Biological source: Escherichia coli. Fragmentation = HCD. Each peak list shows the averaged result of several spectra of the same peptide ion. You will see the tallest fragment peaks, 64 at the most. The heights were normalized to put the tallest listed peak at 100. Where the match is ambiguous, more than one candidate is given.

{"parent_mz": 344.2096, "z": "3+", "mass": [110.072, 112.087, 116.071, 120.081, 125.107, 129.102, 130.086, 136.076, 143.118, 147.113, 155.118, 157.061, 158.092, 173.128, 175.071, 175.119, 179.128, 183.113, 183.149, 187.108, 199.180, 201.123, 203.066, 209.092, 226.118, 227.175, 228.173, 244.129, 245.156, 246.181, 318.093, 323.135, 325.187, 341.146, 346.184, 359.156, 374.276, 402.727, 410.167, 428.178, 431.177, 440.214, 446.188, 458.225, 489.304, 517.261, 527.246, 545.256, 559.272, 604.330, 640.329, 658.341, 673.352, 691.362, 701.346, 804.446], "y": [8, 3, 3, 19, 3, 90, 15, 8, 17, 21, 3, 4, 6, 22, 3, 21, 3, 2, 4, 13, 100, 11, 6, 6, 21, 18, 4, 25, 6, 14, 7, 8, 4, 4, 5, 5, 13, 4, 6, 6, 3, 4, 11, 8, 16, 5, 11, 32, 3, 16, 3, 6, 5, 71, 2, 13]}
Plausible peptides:
1) IILSDDKVK | very strong, 99%
Modified residues: none | Formula: C46H83N11O15 | Theoretical neutral mass: 1029.6070 Da | Backbone bonds with an ion: 7 of 8 | Protein: Succinate--CoA ligase [ADP-forming] subunit beta (sucC, P0A836) | Location: 304-312 | Order taken from the database: none
Annotation:
129.102 y1-H2O
130.086 y1-NH3
147.113 y1
173.128 internal LS-CO
175.071 internal SD-CO
179.128 y3-NH3++
183.113 internal LS-H2O
199.180 a2
201.123 internal LS
203.066 internal SD
227.175 b2
228.173 y2-H2O
244.129 internal DK
245.156 y4++
246.181 y2
318.093 internal SDD
346.184 y6++
359.156 internal DDK
374.276 y3
402.727 y7++
431.177 internal LSDD
446.188 internal SDDK
458.225 internal DDKV
489.304 y4
604.330 y5
673.352 y6-H2O
691.362 y6
804.446 y7